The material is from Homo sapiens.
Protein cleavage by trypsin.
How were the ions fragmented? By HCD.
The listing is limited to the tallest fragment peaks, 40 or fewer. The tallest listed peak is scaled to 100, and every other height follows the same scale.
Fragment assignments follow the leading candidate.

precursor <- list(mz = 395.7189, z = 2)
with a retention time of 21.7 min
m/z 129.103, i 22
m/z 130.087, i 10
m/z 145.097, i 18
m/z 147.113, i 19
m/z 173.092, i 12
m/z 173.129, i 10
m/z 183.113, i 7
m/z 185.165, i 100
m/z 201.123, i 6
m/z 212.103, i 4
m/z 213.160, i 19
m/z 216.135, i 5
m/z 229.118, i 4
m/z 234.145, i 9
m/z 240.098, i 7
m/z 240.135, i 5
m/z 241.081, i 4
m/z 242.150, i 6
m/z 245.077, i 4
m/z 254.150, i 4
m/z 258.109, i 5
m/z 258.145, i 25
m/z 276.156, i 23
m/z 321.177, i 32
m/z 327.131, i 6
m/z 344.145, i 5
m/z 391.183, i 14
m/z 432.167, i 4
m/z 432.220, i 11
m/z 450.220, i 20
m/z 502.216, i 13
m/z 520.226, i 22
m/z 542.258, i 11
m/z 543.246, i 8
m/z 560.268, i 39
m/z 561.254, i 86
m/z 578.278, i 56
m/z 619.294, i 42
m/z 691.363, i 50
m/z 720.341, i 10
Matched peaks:
m/z 147.113: y1
m/z 234.145: y2
m/z 321.177: y3
m/z 450.220: y4
m/z 578.278: y5
m/z 691.363: y6
m/z 213.160: b2
m/z 129.103: y1-H2O
m/z 130.087: y1-NH3
m/z 216.135: y2-H2O
m/z 560.268: y5-H2O
m/z 561.254: y5-NH3
m/z 185.165: a2
m/z 240.098: QE-H2O internal
m/z 242.150: LQ internal
m/z 258.109: QE internal
Top hit: VLQESSK [99%]
Modifications: none
Formula: C33H59N9O13
Monoisotopic mass: 789.4232 Da
Taxon: Homo sapiens
Observed mass: 789.423 Da
Stretches of unproven order: none